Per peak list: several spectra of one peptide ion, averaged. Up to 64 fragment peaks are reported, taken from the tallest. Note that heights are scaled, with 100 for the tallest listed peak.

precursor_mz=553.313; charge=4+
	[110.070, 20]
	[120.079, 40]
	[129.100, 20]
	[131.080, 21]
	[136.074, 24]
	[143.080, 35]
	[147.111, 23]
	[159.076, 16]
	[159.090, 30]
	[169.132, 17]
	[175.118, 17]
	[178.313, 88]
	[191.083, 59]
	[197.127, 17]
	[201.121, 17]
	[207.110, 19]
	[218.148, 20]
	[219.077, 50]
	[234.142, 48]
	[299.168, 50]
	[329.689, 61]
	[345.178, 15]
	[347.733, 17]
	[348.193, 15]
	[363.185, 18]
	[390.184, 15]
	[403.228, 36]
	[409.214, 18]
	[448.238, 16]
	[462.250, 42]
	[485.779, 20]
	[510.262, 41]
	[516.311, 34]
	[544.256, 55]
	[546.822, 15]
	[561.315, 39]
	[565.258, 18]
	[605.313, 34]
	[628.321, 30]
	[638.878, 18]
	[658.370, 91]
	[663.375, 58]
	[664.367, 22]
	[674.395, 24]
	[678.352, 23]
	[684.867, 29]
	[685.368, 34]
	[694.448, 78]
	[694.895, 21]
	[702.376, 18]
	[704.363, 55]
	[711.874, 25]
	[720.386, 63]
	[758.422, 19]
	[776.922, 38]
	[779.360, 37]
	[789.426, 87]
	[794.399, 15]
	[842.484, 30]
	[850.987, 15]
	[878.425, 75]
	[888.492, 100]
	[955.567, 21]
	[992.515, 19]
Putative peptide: SALHTPAQQAIHLALPVVESK - likely; else TGLHTPAQQAIHLALPVVESK - unlikely
Explained peaks, assuming the first: {"y1": 147.111, "y2": 234.142, "y3": 363.185, "y4": 462.250, "y5": 561.315, "y6": 658.370, "y6^2": 329.689, "y8": 842.484, "y9": 955.567, "y10^2": 546.822, "y12^2": 638.878, "y16^2": 850.987, "b2": 159.076, "b4": 409.214, "b5": 510.262, "b7": 678.352, "b12^2": 628.321, "b13^2": 684.867, "b14^2": 720.386, "b15^2": 776.922, "y1-H2O": 129.100, "y3-H2O": 345.178, "y14-NH3^2": 758.422, "b14-NH3^2": 711.874, "a2": 131.080, "immonium H": 110.070, "b13^2 M+1": 685.368}

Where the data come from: Source species: Escherichia coli. Fragmentation was done with HCD.